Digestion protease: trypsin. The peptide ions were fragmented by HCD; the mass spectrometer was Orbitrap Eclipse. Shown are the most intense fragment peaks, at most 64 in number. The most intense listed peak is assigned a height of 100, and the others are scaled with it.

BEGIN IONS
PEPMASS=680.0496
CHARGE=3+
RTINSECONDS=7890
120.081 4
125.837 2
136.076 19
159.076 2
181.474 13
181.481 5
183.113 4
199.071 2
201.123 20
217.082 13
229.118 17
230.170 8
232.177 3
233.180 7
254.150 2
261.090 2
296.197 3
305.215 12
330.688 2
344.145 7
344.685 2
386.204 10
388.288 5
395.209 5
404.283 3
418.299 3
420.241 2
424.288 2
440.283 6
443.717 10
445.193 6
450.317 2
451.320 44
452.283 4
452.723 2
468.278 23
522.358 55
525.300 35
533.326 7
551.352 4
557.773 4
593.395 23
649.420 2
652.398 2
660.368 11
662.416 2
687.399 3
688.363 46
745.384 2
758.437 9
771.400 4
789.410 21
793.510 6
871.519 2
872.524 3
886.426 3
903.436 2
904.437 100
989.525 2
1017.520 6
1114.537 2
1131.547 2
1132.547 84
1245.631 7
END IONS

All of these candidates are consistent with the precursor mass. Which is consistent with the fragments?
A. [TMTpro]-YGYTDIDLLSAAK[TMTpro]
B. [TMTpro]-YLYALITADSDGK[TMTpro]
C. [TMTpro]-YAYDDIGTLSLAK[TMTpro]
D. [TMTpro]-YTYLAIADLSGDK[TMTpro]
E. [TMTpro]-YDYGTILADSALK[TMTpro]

A, i.e. [TMTpro]-YGYTDIDLLSAAK[TMTpro].

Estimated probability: 99%
Peak assignments: 136.076: Imm-Y; 159.076: int SA; 183.113: int LS-H2O; 199.071: int TD-H2O; 201.123: int LS; 217.082: int TD; 229.118: int DI; 305.215: intact tag; 344.145: int DID; 440.283: a(1); 445.193: int TDID; 451.320: y(1); 468.278: b(1); 522.358: y(2); 525.300: b(2); 593.395: y(3); 660.368: a(3); 662.416: y(4)-H2O; 688.363: b(3); 771.400: b(4)-H2O; 789.410: b(4); 793.510: y(5); 886.426: b(5)-H2O; 904.437: b(5); 989.525: a(6); 1017.520: b(6); 1114.537: b(7)-H2O; 1132.547: b(7); 1245.631: b(8)